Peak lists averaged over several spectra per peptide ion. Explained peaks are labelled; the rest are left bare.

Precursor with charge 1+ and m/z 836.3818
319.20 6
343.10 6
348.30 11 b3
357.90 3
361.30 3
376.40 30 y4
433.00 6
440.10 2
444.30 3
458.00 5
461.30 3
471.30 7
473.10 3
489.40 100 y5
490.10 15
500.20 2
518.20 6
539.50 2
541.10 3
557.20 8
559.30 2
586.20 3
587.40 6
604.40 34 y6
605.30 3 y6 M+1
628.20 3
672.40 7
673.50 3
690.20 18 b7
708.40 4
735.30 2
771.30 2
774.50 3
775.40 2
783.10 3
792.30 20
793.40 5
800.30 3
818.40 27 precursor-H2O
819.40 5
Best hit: TMDIGGDK (prob. 99%)
Modified residues: none; Molecular formula: C33H57N9O14S; Monoisotopic mass: 835.3746 Da; Intensity explained: 59%; Residues whose order the peaks leave open: T1-M2, G5-D7

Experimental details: Organism of origin: Escherichia coli. The spectra were recorded with CID fragmentation. Low-resolution MS/MS; allow 0.5 m/z on fragment masses.